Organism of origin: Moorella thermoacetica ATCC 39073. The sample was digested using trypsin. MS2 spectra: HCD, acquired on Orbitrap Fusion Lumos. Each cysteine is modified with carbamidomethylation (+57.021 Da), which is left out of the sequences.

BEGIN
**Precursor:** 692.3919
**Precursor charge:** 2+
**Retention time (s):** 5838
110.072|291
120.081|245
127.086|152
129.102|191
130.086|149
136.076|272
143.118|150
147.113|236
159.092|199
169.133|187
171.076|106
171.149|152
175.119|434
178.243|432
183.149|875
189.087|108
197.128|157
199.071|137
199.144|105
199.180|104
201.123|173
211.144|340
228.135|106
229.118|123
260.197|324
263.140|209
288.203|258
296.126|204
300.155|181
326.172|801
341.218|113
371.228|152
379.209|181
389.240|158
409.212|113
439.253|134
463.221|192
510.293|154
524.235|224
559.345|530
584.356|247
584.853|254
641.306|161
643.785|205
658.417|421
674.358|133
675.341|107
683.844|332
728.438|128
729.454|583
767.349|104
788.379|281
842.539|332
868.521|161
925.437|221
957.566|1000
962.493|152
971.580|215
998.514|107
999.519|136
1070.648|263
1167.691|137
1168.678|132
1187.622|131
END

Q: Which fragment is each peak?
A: 147.11 = y1+ +K, 260.20 = y2+ +L, 389.24 = y3+ +E, 559.35 = y5+ +GI, 658.42 = y6+ +V, 729.45 = y7+ +A, 842.54 = y8+ +L, 957.57 = y9+ +D, 1070.65 = y10+ +I, 1167.69 = y11+ +P, 584.36 = y11++, 129.10 = y1-H2O+, 130.09 = y1-NH3+, 371.23 = y3-H2O+, 199.07 = b2-H2O+, 296.13 = b3-H2O+, 409.21 = b4-H2O+, 524.24 = b5-H2O+, 189.09 = a2+, 228.14 = internal-AVG, 300.16 = internal-DLA, 326.17 = internal-PID, 341.22 = internal-LAVG, 439.25 = internal-PIDL, 510.29 = internal-PIDLA, 584.85 = y11++ isotope

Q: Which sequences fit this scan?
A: ESPIDLAVGIELK (near certain, 99%)